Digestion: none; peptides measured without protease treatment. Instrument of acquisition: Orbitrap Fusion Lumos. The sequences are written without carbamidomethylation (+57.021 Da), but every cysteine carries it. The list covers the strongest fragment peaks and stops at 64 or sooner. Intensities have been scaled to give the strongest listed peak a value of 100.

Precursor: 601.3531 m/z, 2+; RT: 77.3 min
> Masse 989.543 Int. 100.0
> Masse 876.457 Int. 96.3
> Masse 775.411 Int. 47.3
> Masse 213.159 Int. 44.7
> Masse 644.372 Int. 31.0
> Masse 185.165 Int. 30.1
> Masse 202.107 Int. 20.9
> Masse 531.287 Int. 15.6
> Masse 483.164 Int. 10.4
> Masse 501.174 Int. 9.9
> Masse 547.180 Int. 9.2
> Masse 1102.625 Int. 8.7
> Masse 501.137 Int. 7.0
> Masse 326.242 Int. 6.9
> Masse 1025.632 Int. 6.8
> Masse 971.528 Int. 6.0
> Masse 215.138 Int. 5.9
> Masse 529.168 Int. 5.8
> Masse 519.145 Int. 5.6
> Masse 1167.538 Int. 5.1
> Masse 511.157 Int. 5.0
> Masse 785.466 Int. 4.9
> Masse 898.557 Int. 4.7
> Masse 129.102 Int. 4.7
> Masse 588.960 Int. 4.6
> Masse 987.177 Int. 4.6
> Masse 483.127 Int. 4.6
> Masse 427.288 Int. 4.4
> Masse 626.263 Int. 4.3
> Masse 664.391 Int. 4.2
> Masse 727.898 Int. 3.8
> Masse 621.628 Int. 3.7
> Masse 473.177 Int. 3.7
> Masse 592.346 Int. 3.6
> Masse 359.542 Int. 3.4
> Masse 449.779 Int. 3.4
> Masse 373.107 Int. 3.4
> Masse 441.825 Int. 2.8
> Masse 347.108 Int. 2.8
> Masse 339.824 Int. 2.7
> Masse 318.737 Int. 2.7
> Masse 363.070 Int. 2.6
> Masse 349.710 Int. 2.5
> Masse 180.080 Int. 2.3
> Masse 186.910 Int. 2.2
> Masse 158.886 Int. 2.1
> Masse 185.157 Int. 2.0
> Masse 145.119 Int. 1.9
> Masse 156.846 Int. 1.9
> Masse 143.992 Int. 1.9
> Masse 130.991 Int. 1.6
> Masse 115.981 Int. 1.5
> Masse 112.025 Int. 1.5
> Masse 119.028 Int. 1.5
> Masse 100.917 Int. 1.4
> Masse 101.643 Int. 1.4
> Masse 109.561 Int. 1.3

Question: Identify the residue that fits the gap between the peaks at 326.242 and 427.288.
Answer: The step is 101.046; threonine (T) has residue mass 101.048 and matches it.

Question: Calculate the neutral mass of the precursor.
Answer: 1200.692 Da, obtained as 2 × (m/z − 1.00728).

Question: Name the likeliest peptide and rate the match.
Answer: VLLTMIARVAD
Probability: 99%

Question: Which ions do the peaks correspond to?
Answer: a2 185.165, b2 213.159, internal-LT 215.138, b3 326.242, b4 427.288, b8++ 449.779, y5 531.287, parent-H2O++ 592.346, y6 644.372, y7 775.411, y8 876.457, b8 898.557, y9-H2O 971.528, y9 989.543, y10 1102.625

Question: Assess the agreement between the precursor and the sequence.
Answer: Expected m/z 601.3523; deviation +1.3 ppm.